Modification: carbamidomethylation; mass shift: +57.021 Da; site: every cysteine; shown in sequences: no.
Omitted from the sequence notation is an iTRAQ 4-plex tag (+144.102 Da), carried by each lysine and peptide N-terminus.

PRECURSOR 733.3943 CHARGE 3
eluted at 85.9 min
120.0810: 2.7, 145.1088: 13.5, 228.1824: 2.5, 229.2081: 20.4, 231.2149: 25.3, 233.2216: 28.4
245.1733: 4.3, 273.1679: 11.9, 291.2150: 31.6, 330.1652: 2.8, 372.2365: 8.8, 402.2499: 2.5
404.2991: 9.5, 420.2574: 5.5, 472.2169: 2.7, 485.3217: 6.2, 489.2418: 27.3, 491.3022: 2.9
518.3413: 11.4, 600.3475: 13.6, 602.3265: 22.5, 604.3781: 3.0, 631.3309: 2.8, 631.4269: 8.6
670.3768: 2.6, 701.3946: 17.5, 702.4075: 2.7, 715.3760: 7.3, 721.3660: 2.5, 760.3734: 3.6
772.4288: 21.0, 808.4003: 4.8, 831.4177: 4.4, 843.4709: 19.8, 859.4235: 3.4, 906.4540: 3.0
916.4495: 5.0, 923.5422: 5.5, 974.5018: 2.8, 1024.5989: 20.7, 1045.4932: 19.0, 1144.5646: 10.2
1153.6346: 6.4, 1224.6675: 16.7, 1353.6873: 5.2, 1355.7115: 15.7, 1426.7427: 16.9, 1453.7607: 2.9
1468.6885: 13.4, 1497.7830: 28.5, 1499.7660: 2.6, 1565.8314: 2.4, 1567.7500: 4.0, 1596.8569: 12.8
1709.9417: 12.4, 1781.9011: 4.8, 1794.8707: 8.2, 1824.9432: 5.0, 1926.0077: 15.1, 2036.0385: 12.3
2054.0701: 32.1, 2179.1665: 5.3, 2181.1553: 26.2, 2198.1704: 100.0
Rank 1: no confident match
Precursor neutral mass: 2197.161 Da

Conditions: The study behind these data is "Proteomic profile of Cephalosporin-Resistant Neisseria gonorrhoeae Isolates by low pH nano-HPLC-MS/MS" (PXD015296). The origin of the sample is Neisseria gonorrhoeae. Sample conditions: material: cells; medium: GC agar; time: 20 h growth; extract: whole-cell lysate, tryptic peptides; itraq channels: reference strain ATCC 49226 (114) and three cephalosporin-resistant clinical isolates (115, 116, 117). Cleavage enzyme: trypsin. Instrument of acquisition: Q Exactive.